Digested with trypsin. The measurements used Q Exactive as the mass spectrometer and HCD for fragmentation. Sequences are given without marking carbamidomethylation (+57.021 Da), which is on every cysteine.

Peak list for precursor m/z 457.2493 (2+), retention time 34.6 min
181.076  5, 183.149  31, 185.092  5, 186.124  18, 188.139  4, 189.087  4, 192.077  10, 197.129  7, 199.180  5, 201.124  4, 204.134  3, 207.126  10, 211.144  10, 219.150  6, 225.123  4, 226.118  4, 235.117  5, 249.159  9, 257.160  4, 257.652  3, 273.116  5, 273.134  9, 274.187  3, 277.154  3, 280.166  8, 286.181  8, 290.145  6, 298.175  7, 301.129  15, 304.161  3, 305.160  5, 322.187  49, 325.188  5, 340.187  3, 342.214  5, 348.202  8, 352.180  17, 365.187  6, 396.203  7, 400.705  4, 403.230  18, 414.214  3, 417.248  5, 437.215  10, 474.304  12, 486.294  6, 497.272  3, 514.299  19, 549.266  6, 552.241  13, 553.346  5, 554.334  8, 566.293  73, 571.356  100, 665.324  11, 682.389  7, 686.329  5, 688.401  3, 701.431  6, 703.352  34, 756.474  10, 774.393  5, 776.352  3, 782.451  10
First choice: [Delta:H(2)C(2)]-LAHYIDR
Probability correct: 90%
Modified residues: an acetaldehyde adduct on the N-terminus; Error: +2.5 ppm; Intensity explained: 31%; Cleavages seen: 5 of 6; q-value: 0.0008
Peak identities: 566.29 = y4, 703.35 = y5, 183.15 = a2, 403.23 = y3, 352.18 = y5^2+, 211.14 = b2, 348.20 = b3, 549.27 = y4-NH3, 290.15 = y2, 774.39 = y6, 686.33 = y5-NH3, 273.12 = y2-NH3, 414.21 = internal HYI